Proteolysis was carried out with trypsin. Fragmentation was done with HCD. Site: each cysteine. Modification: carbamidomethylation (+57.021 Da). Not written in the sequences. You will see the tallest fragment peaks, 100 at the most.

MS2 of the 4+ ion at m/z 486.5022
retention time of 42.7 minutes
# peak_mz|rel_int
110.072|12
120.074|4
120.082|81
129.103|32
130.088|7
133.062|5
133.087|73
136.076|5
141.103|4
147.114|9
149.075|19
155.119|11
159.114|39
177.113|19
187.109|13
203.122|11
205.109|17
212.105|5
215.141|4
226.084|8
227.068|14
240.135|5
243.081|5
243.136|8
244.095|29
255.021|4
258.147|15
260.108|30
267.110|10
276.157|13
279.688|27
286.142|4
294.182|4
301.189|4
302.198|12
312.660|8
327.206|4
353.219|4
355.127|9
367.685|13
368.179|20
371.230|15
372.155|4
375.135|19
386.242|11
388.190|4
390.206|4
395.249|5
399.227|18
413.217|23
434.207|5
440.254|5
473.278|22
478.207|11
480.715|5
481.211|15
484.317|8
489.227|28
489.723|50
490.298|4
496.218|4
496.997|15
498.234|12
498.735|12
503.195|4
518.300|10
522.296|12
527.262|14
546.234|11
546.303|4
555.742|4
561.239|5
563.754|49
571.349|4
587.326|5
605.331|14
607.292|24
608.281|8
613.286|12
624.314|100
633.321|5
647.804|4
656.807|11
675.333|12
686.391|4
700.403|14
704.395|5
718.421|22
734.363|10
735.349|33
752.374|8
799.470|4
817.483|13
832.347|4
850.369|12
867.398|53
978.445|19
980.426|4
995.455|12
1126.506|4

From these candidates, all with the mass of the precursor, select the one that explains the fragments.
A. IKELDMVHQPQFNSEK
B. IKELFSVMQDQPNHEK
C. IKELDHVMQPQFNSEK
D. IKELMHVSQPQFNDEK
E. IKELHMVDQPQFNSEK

Answer: B
Number of matched b and y ions: 5 for A, 19 for B, 4 for C, 4 for D and 4 for E.

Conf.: firm
Fragment matches:
110.072 → Imm-H
120.082 → Imm-F
129.103 → y1-H2O
130.088 → y1-NH3
147.114 → y1
159.114 → int. SV-CO
177.113 → b3-H2O^2
187.109 → int. SV
212.105 → int. PN
215.141 → int. EL-CO
243.136 → int. EL
244.095 → int. QD
258.147 → y2-H2O
260.108 → int. MQ
267.110 → int. HE
276.157 → y2
312.660 → y5^2
353.219 → b3-H2O
367.685 → y6-H2O^2
368.179 → y6-NH3^2
371.230 → b3
372.155 → int. QDQ
375.135 → int. MQD
390.206 → int. ELF
413.217 → y3
434.207 → y7^2
478.207 → int. PNHE
484.317 → b4
489.227 → y8-H2O^2
489.723 → y8-NH3^2
498.234 → y8^2
498.735 → y8^2 13C
503.195 → int. MQDQ
518.300 → int. KELF
527.262 → y4
563.754 → y9^2
607.292 → y5-NH3
613.286 → y10^2
624.314 → y5
647.804 → y11-H2O^2
656.807 → y11^2
700.403 → b6-H2O
718.421 → b6
734.363 → y6-H2O
735.349 → y6-NH3
752.374 → y6
799.470 → b7-H2O
817.483 → b7
850.369 → y7-NH3
867.398 → y7
978.445 → y8-NH3
995.455 → y8
1126.506 → y9